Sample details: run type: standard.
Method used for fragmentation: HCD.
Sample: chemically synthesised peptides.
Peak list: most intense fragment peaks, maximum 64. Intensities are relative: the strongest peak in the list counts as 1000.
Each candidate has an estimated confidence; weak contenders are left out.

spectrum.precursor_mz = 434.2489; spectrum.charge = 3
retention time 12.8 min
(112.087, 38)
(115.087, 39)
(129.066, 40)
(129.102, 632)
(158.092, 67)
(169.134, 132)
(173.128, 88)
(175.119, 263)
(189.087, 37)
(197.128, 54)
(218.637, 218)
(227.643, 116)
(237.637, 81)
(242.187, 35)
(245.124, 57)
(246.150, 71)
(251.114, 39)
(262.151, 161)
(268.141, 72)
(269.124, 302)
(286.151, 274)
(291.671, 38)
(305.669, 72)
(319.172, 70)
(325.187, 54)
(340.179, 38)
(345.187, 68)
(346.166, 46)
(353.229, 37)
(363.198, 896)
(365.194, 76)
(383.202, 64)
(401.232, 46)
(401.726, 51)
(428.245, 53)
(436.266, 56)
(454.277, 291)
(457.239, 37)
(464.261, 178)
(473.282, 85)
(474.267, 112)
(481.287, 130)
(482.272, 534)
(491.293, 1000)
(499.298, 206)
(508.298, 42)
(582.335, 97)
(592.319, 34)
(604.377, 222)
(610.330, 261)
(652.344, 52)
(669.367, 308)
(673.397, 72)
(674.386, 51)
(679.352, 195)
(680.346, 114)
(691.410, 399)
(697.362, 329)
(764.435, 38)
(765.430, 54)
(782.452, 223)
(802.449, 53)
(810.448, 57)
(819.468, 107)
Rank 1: ERPVQSLKTSR, probability 0.99
Modifications: none
Chemical formula: C54H97N19O18
Intensity explained: 82%
Neutral mass: 1299.725 Da
Order not shown by the fragments: E1-R2
Ion assignments:
y4 491.293
y3 363.198
b4 482.272
y6 691.410
b6 697.362
a6 669.367
b2-NH3 269.124
a4 454.277
b2 286.151
y1 175.119
b5 610.330
a7 782.452
y5 604.377
y9-H2O++ 499.298
b6-H2O 679.352
b4-H2O 464.261
y2 262.151
int(PV-CO) 169.134
int(RPVQ) 481.287
y4-NH3 474.267
y7 819.468
a5 582.335
y4-H2O 473.282
y4-NH3++ 237.637
b3-H2O 365.194
b2-H2O 268.141
b5++ 305.669
y6-H2O 673.397
y4++ 246.150
y3-H2O 345.187
y1-NH3 158.092
b3 383.202
b7 810.448
y2-NH3 245.124
int(PVQ) 325.187
int(PV) 197.128
parent-H2O+++ 428.245
y7-NH3++ 401.726
y6-NH3 674.386
y7-H2O++ 401.232
y9++ 508.298
b6-H2O++ 340.179
imm(R-NH3) 112.087
int(RPV) 353.229
int(TS) 189.087
int(LK) 242.187
b5-H2O 592.319